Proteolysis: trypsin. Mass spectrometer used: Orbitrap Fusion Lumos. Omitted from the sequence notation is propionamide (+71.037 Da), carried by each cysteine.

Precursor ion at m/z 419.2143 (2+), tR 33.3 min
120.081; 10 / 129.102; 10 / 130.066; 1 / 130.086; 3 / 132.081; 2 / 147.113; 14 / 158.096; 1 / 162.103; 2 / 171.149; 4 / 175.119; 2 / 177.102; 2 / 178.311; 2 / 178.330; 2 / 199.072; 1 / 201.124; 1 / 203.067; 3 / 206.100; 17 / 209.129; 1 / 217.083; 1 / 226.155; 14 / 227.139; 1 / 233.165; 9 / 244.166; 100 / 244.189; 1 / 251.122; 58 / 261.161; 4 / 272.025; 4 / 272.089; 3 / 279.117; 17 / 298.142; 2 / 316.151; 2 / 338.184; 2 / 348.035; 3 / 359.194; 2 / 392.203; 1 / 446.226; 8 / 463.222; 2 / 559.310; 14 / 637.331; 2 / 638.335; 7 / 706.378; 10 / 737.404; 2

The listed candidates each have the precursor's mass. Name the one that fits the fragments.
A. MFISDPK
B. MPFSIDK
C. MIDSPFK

(A)

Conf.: very high
Fragment assignments: 244.166 y2+ | 251.122 a2+ | 279.117 b2+ | 559.310 y5+ | 226.155 y2-H2O+ | 147.113 y1+ | 129.102 y1-H2O+ | 120.081 immonium F | 706.378 y6+ | 233.165 int(FI-CO) | 446.226 y4+ | 261.161 int(FI) | 203.067 int(SD) | 130.086 y1-NH3+ | 463.222 int(FISD) | 298.142 int(ISD-H2O) | 359.194 y3+ | 316.151 int(ISD) | 227.139 y2-NH3+ | 392.203 b3+ | 201.124 int(IS)